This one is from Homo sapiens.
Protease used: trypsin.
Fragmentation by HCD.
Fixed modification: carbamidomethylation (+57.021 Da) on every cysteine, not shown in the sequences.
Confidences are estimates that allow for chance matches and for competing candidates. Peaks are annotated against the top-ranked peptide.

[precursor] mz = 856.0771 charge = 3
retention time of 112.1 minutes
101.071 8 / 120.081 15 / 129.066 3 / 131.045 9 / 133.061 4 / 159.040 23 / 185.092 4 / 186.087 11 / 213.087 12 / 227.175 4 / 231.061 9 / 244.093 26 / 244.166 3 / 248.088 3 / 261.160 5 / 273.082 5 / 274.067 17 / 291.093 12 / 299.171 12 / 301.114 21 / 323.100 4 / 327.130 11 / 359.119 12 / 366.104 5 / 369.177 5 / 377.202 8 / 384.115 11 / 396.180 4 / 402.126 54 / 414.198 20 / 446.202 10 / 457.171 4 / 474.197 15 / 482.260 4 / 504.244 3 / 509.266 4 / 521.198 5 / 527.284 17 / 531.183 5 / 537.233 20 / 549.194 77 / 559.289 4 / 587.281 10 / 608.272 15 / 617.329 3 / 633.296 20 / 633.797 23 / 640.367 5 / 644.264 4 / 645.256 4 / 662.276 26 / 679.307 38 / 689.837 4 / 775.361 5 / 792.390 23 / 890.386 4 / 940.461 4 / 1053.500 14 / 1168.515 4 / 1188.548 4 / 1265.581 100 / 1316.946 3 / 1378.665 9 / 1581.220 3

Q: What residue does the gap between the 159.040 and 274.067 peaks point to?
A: With a residue mass of 115.027, aspartate (D) matches the gap of 115.027.

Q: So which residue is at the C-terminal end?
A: That is lysine (K).

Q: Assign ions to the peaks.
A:
y3 377.202
y4 537.233
y5 608.272
y6 679.307
y7 792.390
y9 1053.500
y11 1265.581
y11^2 633.296
y12 1378.665
y12^2 689.837
b1 159.040
b2 274.067
b3 402.126
b4 549.194
b5 662.276
b6 775.361
b7 890.386
b10 1188.548
b3-H2O 384.115
b4-H2O 531.183
b5-H2O 644.264
b5-NH3 645.256
a1 131.045
a4 521.198
int. PD-CO 185.092
int. GQ 186.087
int. PD 213.087
int. LL 227.175
int. DQ 244.093
int. FL 261.160
int. GQL 299.171
int. DGQ 301.114
int. PDN 327.130
int. LDGQ 414.198
int. PDNF 474.197
int. DQFL 504.244
int. PDNFI 587.281
imm Q 101.071
imm F 120.081
y11^2 M+1 633.797

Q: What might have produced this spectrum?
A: [Carbamyl]-DDQFLLDGQLLPDNFIAACTEK, 99%

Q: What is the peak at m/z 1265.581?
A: At m/z 1265.581: y11, corresponding to the last 11 residues (PDNFIAACTEK), charge 1+.

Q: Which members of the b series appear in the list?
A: b1, b2, b3, b4, b5, b6, b7 and b10.

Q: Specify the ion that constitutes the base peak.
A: The ion y11 gives the peak at m/z 1265.581; it corresponds to the last 11 residues (PDNFIAACTEK), charge 1+.

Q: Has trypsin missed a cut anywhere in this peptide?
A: Missed sites: 0.